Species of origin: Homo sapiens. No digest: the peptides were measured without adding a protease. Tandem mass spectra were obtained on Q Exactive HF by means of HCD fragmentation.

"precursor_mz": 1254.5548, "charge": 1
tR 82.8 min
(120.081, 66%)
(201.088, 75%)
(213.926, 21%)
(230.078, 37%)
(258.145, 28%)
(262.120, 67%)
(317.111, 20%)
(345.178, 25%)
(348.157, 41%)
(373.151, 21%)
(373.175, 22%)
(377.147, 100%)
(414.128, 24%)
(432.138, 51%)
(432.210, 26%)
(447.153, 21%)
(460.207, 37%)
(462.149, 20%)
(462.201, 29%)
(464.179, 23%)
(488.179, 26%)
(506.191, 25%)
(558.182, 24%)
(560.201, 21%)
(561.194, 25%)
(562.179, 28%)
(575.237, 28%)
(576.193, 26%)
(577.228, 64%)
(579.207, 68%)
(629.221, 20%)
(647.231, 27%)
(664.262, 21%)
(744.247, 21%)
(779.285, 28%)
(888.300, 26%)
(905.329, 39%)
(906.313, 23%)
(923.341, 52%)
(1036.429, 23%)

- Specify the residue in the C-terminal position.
  Leucine or isoleucine, L/I.

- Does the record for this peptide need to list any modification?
  None.

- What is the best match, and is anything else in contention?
  1. AEFNDSDSGISL, 99%

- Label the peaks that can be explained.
  201.088 [b2]; 348.157 [b3]; 462.201 [b4]; 577.228 [b5]; 664.262 [b6]; 779.285 [b7]; 923.341 [b9]; 1036.429 [b10]; 647.231 [b6-NH3]; 905.329 [b9-H2O]; 906.313 [b9-NH3]; 258.145 [SGI internal]; 317.111 [NDS internal]; 345.178 [SGIS internal]; 373.175 [DSGI internal]; 377.147 [FND internal]; 432.138 [NDSD internal]; 464.179 [FNDS internal]; 506.191 [EFND internal]; 120.081 [imm F]